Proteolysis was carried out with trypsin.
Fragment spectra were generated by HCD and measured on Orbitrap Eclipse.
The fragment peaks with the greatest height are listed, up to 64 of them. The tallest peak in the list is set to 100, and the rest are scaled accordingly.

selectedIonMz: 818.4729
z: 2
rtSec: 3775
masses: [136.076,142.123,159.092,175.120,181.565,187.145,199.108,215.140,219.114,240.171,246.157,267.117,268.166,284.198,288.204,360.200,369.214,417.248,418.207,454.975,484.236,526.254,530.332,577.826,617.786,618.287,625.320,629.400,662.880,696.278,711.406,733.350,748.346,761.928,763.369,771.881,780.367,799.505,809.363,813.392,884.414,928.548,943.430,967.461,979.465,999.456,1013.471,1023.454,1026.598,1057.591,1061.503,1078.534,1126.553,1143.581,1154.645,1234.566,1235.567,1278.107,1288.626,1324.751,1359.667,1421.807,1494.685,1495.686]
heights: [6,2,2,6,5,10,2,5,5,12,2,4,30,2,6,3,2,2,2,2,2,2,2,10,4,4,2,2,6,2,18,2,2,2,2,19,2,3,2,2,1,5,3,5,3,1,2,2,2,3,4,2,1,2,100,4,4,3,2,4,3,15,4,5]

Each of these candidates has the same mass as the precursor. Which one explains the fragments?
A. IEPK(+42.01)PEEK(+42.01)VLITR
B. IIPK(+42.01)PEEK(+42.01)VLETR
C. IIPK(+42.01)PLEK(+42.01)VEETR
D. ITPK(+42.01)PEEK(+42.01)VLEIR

Select D (ITPK(+42.01)PEEK(+42.01)VLEIR). Matching the b and y ions to the spectrum gives 2 for A, 2 for B, 2 for C and 16 for D.

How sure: 90%
Ion assignments:
y(1) 175.120
a(2) 187.145
internal TP 199.108
b(2) 215.140
internal PK(+42.01)-CO 240.171
internal PK(+42.01) 268.166
a(3) 284.198
y(2) 288.204
internal TPK(+42.01) 369.214
y(3) 417.248
internal K(+42.01)PEE 526.254
y(4) 530.332
y(9)++ 577.826
internal PEEK(+42.01)V 625.320
y(5) 629.400
y(10)++ 662.880
y(11)++ 711.406
y(12)++ 761.928
y(6) 799.505
y(7) 928.548
y(8) 1057.591
y(9) 1154.645
y(10) 1324.751
y(11) 1421.807